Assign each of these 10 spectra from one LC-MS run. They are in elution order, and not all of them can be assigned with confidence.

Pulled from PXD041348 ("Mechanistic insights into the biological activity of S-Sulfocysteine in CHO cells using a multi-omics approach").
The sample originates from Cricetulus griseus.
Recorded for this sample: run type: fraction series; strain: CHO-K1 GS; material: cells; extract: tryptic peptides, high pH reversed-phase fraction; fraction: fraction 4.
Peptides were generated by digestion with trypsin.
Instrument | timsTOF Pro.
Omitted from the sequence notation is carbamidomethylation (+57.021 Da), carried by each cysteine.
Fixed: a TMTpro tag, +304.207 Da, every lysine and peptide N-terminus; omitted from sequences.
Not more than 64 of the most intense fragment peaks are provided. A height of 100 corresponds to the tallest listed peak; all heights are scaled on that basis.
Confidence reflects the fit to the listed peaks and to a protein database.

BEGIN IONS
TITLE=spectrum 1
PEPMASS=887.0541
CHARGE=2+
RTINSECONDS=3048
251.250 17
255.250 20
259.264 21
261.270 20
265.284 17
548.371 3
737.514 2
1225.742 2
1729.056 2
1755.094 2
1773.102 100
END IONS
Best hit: KATGSATPK
Match confidence: 0.90
Could also be: -
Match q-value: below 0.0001
Fragment ions: 1773.10 (parent); 548.37 (y2); 1225.74 (b7); 737.51 (b1)

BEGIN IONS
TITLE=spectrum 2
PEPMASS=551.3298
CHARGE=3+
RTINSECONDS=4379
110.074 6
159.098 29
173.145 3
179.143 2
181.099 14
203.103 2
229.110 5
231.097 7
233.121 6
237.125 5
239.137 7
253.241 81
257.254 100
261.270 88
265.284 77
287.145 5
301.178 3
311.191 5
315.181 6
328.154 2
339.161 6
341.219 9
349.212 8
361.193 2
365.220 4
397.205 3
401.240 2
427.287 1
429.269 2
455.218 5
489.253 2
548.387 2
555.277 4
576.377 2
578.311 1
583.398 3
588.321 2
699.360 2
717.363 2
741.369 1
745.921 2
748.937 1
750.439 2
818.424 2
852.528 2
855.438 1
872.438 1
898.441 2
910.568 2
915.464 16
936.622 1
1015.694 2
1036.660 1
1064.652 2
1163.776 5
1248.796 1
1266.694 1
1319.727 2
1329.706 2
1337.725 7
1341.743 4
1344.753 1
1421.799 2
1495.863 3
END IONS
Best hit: KPTEVQWR
Match confidence: 0.90
Could also be: -
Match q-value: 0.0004
Fragment ions: 915.46 (y7); 181.10 (y2++); 1064.65 (b4); 361.19 (y2); 489.25 (y3); 588.32 (y4); 717.36 (y5); 898.44 (y7-NH3); 1036.66 (a4)

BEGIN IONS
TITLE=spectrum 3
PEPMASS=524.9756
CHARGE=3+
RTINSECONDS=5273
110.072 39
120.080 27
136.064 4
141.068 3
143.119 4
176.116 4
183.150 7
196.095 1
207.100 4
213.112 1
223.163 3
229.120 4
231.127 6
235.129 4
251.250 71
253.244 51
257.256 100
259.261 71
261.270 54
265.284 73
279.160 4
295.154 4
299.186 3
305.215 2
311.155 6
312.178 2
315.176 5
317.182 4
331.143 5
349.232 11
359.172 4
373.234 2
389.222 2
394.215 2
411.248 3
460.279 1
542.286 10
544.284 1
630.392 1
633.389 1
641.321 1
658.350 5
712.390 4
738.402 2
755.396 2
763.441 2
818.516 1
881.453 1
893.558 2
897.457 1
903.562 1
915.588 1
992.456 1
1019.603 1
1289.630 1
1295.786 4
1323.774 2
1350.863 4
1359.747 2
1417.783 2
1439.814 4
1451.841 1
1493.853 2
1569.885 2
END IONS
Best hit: RPIFPPLSGER
Match confidence: 0.60
Could also be: anything else, 0.40
Fragment ions: 120.08 (imm F); 658.35 (y6); 755.40 (y7); 305.22 (cleaved tag); 641.32 (y6-NH3); 818.52 (b4); 915.59 (b5)

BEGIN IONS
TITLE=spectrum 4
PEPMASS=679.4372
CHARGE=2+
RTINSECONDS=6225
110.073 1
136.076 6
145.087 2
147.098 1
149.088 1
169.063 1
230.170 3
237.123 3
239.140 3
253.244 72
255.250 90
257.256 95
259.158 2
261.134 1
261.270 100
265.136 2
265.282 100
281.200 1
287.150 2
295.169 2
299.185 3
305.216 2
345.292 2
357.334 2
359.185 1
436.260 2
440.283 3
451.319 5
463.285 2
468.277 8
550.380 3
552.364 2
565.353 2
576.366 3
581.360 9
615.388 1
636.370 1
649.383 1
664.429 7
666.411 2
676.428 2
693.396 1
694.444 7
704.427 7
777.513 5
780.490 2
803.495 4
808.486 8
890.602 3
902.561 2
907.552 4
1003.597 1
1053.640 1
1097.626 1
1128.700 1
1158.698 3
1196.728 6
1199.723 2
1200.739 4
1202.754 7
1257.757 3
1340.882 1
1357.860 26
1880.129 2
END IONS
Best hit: YIIGVGK
Match confidence: 0.70
Could also be: YIIGGVK, 0.20
Fragment ions for the leading candidate: 1357.86 (parent); 581.36 (b2); 468.28 (b1); 664.43 (y4); 694.44 (b3); 136.08 (imm Y); 777.51 (y5); 451.32 (y1); 907.55 (b6); 440.28 (a1); 890.60 (y6); 305.22 (cleaved tag); 676.43 (b3-H2O)

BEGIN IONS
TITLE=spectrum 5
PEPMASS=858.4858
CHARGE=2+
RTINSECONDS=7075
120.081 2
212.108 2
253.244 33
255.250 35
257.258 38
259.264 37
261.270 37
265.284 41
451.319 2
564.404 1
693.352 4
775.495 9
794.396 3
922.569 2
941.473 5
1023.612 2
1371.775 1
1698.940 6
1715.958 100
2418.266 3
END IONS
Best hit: CLDTFPNLK
Match confidence: 0.90
Could also be: -
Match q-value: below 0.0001
Fragment ions: 1715.96 (parent); 775.50 (y4); 941.47 (b5); 693.35 (b3); 794.40 (b4); 1023.61 (y6); 922.57 (y5); 120.08 (imm F); 451.32 (y1); 564.40 (y2)

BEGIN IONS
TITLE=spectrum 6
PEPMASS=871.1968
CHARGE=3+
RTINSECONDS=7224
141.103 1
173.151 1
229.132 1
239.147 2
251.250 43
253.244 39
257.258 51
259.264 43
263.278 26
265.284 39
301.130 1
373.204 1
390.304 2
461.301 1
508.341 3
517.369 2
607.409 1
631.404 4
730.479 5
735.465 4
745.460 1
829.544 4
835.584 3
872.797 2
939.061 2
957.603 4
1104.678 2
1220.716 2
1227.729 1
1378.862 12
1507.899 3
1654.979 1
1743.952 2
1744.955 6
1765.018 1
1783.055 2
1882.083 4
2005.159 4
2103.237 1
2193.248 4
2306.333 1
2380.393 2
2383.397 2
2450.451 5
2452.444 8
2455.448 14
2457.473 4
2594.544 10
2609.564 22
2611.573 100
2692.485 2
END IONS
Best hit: IVNVVQFEPNKGAVGK
Match confidence: 0.90
Could also be: -
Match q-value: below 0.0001 | Protein's organism: Cricetulus griseus
Fragment ions: 2611.57 (parent); 1378.86 (y8); 730.48 (b4); 957.60 (b6); 829.54 (b5); 1882.08 (y12); 631.40 (b3); 735.47 (y5); 2005.16 (b13); 1507.90 (y9); 508.34 (y2); 1104.68 (b7); 939.06 (b11++); 517.37 (b2); 1783.06 (y11); 390.30 (a1); 607.41 (y3); 1654.98 (y10); 1765.02 (y11-H2O); 745.46 (y9-H2O++)

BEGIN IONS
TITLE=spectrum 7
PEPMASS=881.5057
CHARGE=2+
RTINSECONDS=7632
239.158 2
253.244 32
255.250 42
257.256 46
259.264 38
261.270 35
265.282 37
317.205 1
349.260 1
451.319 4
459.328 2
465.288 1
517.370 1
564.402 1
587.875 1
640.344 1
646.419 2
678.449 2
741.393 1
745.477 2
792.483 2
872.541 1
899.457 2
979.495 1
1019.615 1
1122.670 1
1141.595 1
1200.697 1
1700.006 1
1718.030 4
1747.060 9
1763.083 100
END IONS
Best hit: GMFTSALEVAK
Match confidence: 0.90
Could also be: -
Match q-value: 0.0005 | Protein's organism: Cricetulus griseus
Fragment ions: 451.32 (y1); 899.46 (b6); 741.39 (b4); 640.34 (b3); 1122.67 (y8); 1141.60 (b8)

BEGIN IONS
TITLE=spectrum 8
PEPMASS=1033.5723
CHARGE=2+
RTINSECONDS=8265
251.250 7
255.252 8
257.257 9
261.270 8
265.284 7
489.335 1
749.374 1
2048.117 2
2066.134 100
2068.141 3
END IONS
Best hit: AISQSSVILNPCLFGR
Match confidence: 0.60
Could also be: anything else, 0.40
Fragment ions: 2066.13 (parent); 489.34 (b2); 749.37 (y6)

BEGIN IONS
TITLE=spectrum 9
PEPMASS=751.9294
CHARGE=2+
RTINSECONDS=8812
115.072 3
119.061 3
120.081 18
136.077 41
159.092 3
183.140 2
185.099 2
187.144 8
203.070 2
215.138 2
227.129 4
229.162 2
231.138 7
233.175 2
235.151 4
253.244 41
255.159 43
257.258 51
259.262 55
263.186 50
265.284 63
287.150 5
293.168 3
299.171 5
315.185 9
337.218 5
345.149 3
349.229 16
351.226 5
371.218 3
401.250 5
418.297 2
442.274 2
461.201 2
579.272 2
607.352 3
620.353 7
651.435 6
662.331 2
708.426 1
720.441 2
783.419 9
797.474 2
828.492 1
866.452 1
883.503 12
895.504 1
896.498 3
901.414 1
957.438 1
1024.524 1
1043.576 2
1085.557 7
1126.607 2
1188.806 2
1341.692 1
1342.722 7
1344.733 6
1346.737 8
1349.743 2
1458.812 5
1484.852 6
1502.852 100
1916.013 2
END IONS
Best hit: LSDYLFTIAR
Match confidence: 0.99
Could also be: -
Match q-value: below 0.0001 | Protein's organism: Cricetulus griseus
Fragment ions: 1502.85 (parent); 136.08 (imm Y); 120.08 (imm F); 883.50 (y7); 783.42 (b4); 1085.56 (y9); 620.35 (b3); 607.35 (y5); 896.50 (b5); 720.44 (y6); 1043.58 (b6); 418.30 (b1); 442.27 (y4-H2O); 1126.61 (b7-H2O)

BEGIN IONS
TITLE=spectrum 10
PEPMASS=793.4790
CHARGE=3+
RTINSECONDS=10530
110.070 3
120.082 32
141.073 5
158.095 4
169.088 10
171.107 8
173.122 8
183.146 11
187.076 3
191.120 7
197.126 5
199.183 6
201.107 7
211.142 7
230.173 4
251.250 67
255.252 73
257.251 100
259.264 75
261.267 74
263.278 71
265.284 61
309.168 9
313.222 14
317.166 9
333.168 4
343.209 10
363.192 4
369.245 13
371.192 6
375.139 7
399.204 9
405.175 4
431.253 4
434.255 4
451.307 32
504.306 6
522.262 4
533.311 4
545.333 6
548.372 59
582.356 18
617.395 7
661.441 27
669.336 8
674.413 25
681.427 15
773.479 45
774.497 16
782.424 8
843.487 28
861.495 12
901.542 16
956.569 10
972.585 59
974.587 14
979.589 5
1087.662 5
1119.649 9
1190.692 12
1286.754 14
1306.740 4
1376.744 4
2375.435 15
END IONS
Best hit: EVQLSLLQALGQLVMK
Match confidence: 0.90
Could also be: -
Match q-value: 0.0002 | Protein's organism: Cricetulus griseus
Fragment ions: 843.49 (b5-H2O); 582.36 (y2); 681.43 (y3); 1286.75 (b9); 974.59 (b6); 861.50 (b5); 956.57 (b6-H2O); 979.59 (y6); 1087.66 (b7); 434.26 (b1)